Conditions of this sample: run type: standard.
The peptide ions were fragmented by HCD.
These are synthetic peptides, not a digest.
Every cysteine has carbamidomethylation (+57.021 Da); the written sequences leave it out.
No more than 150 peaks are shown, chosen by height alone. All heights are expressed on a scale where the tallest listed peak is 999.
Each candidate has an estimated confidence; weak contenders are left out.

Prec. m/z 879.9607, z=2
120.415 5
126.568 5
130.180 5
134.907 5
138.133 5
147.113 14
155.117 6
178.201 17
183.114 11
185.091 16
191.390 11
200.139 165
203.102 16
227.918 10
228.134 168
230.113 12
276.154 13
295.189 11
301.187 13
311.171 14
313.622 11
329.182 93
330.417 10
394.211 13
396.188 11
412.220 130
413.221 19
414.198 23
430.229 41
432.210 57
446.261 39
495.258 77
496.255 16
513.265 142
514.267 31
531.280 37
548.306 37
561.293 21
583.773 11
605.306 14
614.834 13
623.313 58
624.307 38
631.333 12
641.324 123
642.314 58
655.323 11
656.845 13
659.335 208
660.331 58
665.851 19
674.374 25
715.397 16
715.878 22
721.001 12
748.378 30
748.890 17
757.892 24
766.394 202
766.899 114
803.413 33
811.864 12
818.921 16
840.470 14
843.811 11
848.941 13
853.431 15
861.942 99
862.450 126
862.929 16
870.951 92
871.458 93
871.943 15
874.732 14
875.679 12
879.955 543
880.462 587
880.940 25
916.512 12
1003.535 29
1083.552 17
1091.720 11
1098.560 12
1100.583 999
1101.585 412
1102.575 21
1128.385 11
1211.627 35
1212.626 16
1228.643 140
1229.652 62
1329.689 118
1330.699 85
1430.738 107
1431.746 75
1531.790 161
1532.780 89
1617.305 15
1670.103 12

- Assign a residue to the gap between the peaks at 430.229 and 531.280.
  Between the peaks lies a gap of 101.051, matching threonine (T), for which the residue mass is 101.048.

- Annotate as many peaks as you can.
  147.113 → y1+
185.091 → internal PS
200.139 → a2+
203.102 → internal TT
228.134 → b2+
230.113 → internal TQ
276.154 → y2+
301.187 → a3+
311.171 → b3-H2O+
329.182 → b3+
412.220 → b4-H2O+
413.221 → b4-H2O+ M+1
414.198 → internal TQPS
430.229 → b4+
432.210 → internal TTTQ
446.261 → y4+
513.265 → b5-H2O+
514.267 → b5-H2O+ M+1
531.280 → b5+
561.293 → y5+
641.324 → b6-H2O+
642.314 → b6-NH3+
656.845 → y12-NH3++
659.335 → b6+
674.374 → y6+
715.878 → y13++
757.892 → y14-NH3++
766.394 → y14++
766.899 → y14++ M+1
803.413 → y7+
870.951 → parent-H2O++
871.458 → parent-H2O++ M+1
879.955 → parent++
880.462 → parent++ M+1
916.512 → y8+
1003.535 → y9+
1083.552 → y10-NH3+
1100.583 → y10+
1101.585 → y10+ M+1
1211.627 → y11-NH3+
1212.626 → y11-NH3+ M+1
1228.643 → y11+
1229.652 → y11+ M+1
1329.689 → y12+
1330.699 → y12+ M+1
1430.738 → y13+
1431.746 → y13+ M+1
1531.790 → y14+
1532.780 → y14+ M+1

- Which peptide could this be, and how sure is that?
  NITTTQPSLELDGLEK
Probability: 0.99

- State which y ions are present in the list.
  y1, y2, y4, y5, y6, y7, y8, y9, y10, y11, y12, y13 and y14.

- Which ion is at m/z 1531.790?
  m/z 1531.790, ion y14+, the last 14 residues (TTTQPSLELDGLEK), charge 1+.